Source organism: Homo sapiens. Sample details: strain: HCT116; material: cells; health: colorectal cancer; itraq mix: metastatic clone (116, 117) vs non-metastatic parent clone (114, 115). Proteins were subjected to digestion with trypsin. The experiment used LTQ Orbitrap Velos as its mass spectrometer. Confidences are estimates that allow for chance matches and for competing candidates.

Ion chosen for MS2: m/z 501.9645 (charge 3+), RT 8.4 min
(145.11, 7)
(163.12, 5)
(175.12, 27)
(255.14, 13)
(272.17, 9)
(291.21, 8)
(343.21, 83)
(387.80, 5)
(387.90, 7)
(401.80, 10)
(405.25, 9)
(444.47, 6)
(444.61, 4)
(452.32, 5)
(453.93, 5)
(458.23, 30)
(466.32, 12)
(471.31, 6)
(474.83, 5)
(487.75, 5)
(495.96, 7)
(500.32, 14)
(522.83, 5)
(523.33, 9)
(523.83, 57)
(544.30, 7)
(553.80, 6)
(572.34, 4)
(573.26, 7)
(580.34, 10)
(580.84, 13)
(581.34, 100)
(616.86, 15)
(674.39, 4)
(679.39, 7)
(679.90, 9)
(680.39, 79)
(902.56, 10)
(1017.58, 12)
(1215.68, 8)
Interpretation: [iTRAQ4plex]-K[iTRAQ4plex]IK[iTRAQ4plex]EDDAPR
Probability: 99%
Mods: an iTRAQ 4-plex tag on the N-terminus, an iTRAQ 4-plex tag on K1 and an iTRAQ 4-plex tag on K3 | Elemental formula: C57[13C]9H114N17[15N]3O19 | Calculated mass: 1502.8782 Da | Precursor mass error: -4.3 ppm | Intensity explained: 61% | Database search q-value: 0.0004 | Protein: Transcriptional repressor protein YY1 (YY1, P25490) | Protein positions: 286-294 | Taxon: Homo sapiens | Stretches of unproven order: none
Fragment ions:
145.11 whole tag
175.12 y1
255.14 y2-NH3
272.17 y2
343.21 y3
401.80 b3^2
458.23 y4
466.32 b4^2
487.75 y7^2
495.96 parent-H2O^3
523.83 b5^2
544.30 y8^2
572.34 b6-H2O^2
573.26 y5
581.34 b6^2
616.86 b7^2